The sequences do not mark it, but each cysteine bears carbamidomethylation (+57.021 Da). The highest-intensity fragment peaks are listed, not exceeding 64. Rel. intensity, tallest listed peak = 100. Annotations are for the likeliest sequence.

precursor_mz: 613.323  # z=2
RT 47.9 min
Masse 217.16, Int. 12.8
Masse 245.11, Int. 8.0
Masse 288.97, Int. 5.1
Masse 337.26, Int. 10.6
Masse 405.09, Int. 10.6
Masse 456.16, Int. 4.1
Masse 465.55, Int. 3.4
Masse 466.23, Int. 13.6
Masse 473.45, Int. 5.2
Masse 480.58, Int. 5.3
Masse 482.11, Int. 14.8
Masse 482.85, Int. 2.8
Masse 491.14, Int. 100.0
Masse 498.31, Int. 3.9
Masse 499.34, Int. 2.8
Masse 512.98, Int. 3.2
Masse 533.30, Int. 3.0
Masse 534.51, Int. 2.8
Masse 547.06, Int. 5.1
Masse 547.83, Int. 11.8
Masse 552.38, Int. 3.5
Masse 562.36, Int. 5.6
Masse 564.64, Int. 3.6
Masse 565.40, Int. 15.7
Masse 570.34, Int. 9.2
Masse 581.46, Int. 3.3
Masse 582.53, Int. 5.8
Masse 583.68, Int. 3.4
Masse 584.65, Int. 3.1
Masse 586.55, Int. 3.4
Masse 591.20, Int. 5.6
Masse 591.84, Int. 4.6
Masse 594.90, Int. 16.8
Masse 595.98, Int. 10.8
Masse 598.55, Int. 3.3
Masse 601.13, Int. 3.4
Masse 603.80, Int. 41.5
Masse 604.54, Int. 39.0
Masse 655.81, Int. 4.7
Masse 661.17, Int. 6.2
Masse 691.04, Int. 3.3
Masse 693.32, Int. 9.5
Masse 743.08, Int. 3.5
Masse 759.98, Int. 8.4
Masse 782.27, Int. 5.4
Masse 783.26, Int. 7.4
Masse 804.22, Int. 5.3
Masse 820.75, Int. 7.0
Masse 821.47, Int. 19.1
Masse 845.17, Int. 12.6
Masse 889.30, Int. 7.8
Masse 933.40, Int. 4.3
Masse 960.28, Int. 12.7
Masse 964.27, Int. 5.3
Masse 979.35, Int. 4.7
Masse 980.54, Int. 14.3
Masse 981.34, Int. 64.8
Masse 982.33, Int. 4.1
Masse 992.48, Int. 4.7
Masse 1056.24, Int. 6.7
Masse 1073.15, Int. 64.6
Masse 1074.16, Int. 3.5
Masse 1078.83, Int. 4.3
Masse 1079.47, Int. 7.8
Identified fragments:
ion	m/z
a2	217.16
b2	245.11
y3	337.26
b3	405.09
y4	466.23
y8^2	491.14
b4	533.30
y9^2	547.83
y5	565.40
precursor-H2O^2	604.54
b5	661.17
y6	693.32
y7	821.47
b7	889.30
b8	960.28
y8	981.34
y8 isotope	982.33
b9	1073.15
b9 isotope	1074.16
Top hit: MICQQVEAIK(+6.02)
Est. probability: 0.99
Not ruled out: none
PTMs: a heavy SILAC label on K10
Molecular formula: C45[13C]6H90N14O16S2
Matched intensity: 59%
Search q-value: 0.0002
From protein: E3 SUMO-protein ligase RanBP2 (Ranbp2, Q9ERU9)
Organism: Mus musculus
Neutral mass: 1224.631 Da
Residues whose order the peaks leave open: none

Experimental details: Sample origin: Mus musculus. Sample details: strain: TtT/GF; material: cultured cells; silac mix: vehicle (light) and TGFβ (heavy); fraction: fraction 10. Protein digestion was performed with trypsin. Data acquired on LTQ Orbitrap. Fragment masses are of low resolution, good to about 0.5 m/z.